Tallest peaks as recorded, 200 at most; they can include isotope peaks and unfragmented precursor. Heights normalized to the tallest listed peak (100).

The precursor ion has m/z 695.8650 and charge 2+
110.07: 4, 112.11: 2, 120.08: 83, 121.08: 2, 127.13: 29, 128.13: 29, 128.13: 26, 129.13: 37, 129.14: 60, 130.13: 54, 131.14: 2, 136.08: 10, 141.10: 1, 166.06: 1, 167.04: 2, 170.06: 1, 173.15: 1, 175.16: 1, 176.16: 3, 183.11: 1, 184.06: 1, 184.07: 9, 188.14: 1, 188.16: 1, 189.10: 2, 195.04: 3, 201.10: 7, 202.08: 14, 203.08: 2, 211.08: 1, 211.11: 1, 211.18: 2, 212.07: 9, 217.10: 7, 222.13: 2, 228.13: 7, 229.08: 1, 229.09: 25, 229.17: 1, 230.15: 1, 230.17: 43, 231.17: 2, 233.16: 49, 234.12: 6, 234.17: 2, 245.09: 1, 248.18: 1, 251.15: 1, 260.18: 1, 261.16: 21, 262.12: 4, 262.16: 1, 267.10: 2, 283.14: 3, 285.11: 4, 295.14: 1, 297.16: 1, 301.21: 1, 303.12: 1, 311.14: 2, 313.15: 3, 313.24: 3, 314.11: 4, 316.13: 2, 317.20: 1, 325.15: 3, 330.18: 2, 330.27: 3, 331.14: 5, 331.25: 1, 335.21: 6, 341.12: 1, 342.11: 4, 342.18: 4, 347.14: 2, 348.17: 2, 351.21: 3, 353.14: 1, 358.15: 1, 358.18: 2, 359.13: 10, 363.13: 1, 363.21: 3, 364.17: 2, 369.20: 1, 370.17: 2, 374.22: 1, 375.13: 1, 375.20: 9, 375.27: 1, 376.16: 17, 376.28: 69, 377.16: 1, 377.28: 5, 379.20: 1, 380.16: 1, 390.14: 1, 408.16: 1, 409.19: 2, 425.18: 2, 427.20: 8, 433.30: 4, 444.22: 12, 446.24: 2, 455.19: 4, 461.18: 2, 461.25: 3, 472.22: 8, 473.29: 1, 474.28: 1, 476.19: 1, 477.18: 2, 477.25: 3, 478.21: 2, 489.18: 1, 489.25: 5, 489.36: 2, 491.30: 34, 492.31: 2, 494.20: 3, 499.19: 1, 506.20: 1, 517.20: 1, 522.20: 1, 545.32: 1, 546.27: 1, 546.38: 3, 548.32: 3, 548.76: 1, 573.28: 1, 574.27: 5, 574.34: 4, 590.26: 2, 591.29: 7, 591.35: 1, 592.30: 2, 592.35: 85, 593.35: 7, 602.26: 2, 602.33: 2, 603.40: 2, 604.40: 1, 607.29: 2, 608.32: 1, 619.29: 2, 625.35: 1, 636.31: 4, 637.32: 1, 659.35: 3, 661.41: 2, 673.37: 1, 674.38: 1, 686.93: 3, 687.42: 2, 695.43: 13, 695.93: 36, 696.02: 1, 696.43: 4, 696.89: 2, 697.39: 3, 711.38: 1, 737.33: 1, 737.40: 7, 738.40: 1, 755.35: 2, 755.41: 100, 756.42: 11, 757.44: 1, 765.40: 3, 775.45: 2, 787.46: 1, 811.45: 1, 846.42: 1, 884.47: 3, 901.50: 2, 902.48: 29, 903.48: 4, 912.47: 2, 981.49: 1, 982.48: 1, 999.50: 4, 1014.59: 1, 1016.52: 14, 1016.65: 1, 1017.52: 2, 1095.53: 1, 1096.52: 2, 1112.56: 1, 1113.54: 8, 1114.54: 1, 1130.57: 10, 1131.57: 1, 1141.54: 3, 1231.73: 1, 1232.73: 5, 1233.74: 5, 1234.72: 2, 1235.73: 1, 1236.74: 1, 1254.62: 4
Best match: FLNNFYTDK(+229.16)
Confidence in the match: 0.99
Modified residues: a TMT 6/10/11-plex tag on K9; Molecular formula: C63[13C]4H96N13[15N]O18; Theoretical neutral mass: 1389.7132 Da; Mass error: +1.6 ppm; Matched intensity: 72%; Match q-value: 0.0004; Source protein: Carboxypeptidase regulatory-like domain-containing protein (EG352_14745, A0AAD0YV58); Residues: 368-376
Peak identities: 376.28 is y1 +K(+229.16), 491.30 is y2 +D, 592.35 is y3 +T, 755.41 is y4 +Y, 902.48 is y5 +F, 1016.52 is y6 +N, 1130.57 is y7 +N, 261.16 is b2 +FL, 375.20 is b3 +N, 489.25 is b4 +N, 636.31 is b5 +F, 473.29 is y2-H2O, 474.28 is y2-NH3, 574.34 is y3-H2O, 737.40 is y4-H2O, 369.20 is y4-H2O++, 884.47 is y5-H2O, 999.50 is y6-NH3, 1112.56 is y7-H2O, 1113.54 is y7-NH3, 358.18 is b3-NH3, 472.22 is b4-NH3, 619.29 is b5-NH3, 233.16 is a2, 461.25 is a4, 201.10 is int NN-CO, 228.13 is int LN, 229.09 is int NN, 234.12 is int NF-CO, 262.12 is int NF, 283.14 is int FY-CO, 311.14 is int FY, 342.18 is int LNN, 376.16 is int NNF, 425.18 is int NFY, 120.08 is imm. F, 136.08 is imm. Y, 230.17 is intact tag, 127.13 is reporter ion, 128.13 is reporter ion, 128.13 is reporter ion, 129.13 is reporter ion, 129.14 is reporter ion, 130.13 is reporter ion, 131.14 is reporter ion, 121.08 is imm. F M+1, 231.17 is intact tag M+1, 234.17 is a2 M+1, 262.16 is b2 M+1, 377.16 is int NNF M+1, 377.28 is y1 M+1, 492.31 is y2 M+1, 593.35 is y3 M+1, 637.32 is b5 M+1, 738.40 is y4-H2O M+1, 756.42 is y4 M+1, 903.48 is y5 M+1, 1017.52 is y6 M+1, 1114.54 is y7-NH3 M+1, 1131.57 is y7 M+1

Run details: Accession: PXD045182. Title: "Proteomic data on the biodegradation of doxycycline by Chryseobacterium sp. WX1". Species of origin: Chryseobacterium sp. P567. Proteins were proteolysed with trypsin. The instrument was Orbitrap Exploris 480, and the fragmentation method was HCD.